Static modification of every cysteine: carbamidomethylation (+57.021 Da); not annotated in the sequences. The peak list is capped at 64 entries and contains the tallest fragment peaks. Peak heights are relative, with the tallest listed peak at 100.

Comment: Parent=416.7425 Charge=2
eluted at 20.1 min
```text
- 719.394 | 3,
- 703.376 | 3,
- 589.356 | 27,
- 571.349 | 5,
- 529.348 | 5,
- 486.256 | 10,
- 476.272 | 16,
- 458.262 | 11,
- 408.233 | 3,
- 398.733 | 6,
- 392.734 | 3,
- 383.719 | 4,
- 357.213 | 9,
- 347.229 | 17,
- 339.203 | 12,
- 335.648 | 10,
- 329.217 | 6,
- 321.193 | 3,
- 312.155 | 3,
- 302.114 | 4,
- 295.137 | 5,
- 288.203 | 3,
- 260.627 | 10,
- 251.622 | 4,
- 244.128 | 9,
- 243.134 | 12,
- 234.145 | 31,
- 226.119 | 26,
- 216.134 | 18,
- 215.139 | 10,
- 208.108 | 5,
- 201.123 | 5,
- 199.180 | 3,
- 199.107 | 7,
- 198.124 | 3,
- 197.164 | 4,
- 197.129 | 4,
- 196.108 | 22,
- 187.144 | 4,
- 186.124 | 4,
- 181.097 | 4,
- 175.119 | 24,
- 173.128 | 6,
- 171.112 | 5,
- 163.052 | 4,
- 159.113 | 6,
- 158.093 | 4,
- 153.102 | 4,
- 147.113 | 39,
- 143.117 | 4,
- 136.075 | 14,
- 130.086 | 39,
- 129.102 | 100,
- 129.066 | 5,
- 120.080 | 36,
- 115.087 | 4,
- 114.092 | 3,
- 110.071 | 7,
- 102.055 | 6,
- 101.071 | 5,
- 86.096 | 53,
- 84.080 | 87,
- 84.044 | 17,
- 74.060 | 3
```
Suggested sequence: KDIESLK
Reliability: medium, 80%
Other candidates: KVEELSK (very low, 5%)
Precursor neutral mass: 831.470 Da
Assigned peaks, taking the likeliest candidate:
129.102 y1-H2O
84.080 K-NH3 immonium
86.096 L/I immonium
130.086 y1-NH3
147.113 y1
589.356 y5
226.119 b2-H2O
216.134 a2
84.044 E-H2O immonium
347.229 y3
476.272 y4
339.203 b3-H2O
458.262 y4-H2O
486.256 b4
357.213 b3
244.128 b2
102.055 E immonium
329.217 a3
571.349 y5-H2O
408.233 p-NH3(2+)

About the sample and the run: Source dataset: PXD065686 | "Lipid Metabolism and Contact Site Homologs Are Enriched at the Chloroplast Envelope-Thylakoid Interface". The sample is from Lathyrus oleraceus. Conditions of this sample: material: chloroplast membrane fraction; extract: sucrose gradient membrane fraction, in-gel tryptic digest. Digestion protease: trypsin. Measured on Orbitrap Eclipse.